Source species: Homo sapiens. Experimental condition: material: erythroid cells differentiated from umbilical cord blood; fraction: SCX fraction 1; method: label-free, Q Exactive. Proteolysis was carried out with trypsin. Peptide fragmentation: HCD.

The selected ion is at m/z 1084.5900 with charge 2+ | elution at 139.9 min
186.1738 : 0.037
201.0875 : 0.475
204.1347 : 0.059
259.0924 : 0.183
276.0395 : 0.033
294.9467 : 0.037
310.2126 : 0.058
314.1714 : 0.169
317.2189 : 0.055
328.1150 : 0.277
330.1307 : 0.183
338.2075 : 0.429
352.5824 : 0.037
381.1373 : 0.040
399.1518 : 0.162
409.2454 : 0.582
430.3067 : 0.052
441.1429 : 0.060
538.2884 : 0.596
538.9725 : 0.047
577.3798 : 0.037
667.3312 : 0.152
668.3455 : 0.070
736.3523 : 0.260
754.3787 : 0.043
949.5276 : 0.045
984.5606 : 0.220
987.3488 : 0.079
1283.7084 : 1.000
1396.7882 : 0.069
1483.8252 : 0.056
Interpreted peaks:
204.1347: y2+
317.2189: y3+
430.3067: y4+
577.3798: y5+
984.5606: y8+
1283.7084: y11+
1396.7882: y12+
1483.8252: y13+
338.2075: b3-NH3+
409.2454: b4-NH3+
538.2884: b5-NH3+
667.3312: b6-NH3+
201.0875: AE internal
259.0924: EE internal
314.1714: LAE internal
330.1307: AEE internal
668.3455: PFYFI internal
Suggested sequence: QLLAEESLPTTPFYFILGK via the M+1 peak - 90%
Mods: none
Formula: C104H159N21O29
Matched intensity: 78%
Cleavages seen: 8 of 18
Species: Homo sapiens